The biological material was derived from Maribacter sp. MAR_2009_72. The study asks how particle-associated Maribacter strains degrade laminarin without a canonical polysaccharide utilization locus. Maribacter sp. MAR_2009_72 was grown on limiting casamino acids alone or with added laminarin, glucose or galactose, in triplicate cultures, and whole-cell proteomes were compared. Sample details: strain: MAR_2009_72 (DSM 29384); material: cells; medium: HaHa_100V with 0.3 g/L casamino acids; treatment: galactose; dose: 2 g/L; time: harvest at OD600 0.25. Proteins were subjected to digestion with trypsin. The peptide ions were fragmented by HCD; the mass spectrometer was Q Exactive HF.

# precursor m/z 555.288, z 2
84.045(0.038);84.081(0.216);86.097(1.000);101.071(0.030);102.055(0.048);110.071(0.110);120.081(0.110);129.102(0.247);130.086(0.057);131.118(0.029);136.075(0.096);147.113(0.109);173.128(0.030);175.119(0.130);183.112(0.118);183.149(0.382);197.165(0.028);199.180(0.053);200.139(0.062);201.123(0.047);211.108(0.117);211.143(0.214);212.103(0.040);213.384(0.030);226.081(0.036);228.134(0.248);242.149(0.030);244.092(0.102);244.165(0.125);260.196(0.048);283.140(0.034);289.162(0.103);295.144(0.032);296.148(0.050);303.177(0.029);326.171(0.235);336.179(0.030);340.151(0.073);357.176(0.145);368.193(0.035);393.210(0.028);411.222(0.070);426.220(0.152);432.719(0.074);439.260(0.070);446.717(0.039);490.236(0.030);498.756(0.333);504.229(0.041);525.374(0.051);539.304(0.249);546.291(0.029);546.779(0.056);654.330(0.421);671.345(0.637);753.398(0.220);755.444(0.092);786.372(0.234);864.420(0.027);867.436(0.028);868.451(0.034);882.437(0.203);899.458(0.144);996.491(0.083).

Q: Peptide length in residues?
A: Length: 9 residues.

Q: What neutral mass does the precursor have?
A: The calculation (m/z − 1.00728) × 2 returns 1108.561 Da.

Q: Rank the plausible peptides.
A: LNEVDLHNR
Match probability: 99%

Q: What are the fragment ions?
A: {"86.10": "immonium L/I", "654.33": "y5", "539.30": "y4", "228.13": "b2", "753.40": "y6", "882.44": "y7", "426.22": "y3", "357.18": "b3", "175.12": "y1", "211.11": "b2-NH3", "110.07": "immonium H", "289.16": "y2", "244.09": "int(NE)", "996.49": "y8", "432.72": "y7-H2O^2", "340.15": "b3-NH3", "200.14": "a2", "546.78": "precursor-NH3^2", "102.06": "immonium E", "84.05": "immonium E-H2O", "226.08": "int(NE-H2O)", "490.24": "y8-NH3^2"}

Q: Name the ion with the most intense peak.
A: m/z 86.097 is immonium L/I: the immonium ion of leucine or isoleucine.

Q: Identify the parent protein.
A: DNA-binding transcriptional regulator of sugar metabolism, DeoR/GlpR family (SAMN05192545_1997, A0ABY0UIZ8, Maribacter dokdonensis), residues 11 to 19 (not unique: other genes encoding it, 1).

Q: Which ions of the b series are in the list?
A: b2 and b3.